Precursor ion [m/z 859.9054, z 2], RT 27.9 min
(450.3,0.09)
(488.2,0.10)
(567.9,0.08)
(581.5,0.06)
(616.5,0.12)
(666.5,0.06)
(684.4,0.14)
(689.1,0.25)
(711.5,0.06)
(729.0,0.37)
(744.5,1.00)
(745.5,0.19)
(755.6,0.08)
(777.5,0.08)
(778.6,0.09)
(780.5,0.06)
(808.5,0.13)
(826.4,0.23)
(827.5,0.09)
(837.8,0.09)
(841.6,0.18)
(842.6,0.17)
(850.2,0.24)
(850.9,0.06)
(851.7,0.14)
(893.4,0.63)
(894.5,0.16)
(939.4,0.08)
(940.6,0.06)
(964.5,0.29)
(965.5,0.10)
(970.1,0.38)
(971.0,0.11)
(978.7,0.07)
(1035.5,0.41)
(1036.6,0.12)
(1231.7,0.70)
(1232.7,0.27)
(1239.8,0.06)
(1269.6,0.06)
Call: FDGPAPVAAPQSMN[Deamidated]STK, probability 90%
Modifications: deamidation on N14
Monoisotopic mass: 1717.7981 Da
Bond coverage: 8 of 16
Protein match: LysM domain-containing protein (Tb05.45E22.300, Q57Z45)
Protein's organism: Trypanosoma brucei
Precursor neutral mass: 1717.796 Da
Labelled peaks: 1231.7 -> y12+, 893.4 -> y8+, 1035.5 -> y10+, 729.0 -> y15++, 964.5 -> y9+, 1232.7 -> y12+ isotope, 826.4 -> b9+, 894.5 -> y8+ isotope, 684.4 -> b7+, 808.5 -> b9-H2O+, 1036.6 -> y10+ isotope, 616.5 -> y12++, 488.2 -> b5+, 965.5 -> y9+ isotope, 450.3 -> y4+, 827.5 -> b9+ isotope, 777.5 -> y16-H2O++, 567.9 -> y11++, 755.6 -> b8+, 1269.6 -> b13+, 581.5 -> y5+, 666.5 -> b7-H2O+

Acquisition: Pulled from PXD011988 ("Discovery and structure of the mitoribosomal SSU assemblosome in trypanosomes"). Biological source: Trypanosoma brucei brucei TREU927. Sample conditions: strain: TREU927; material: affinity-purified mitoribosomal small subunit assembly intermediate. Digestion: trypsin. Spectra were acquired on LTQ Orbitrap Elite. Expect fragment mass errors of up to 0.5 m/z.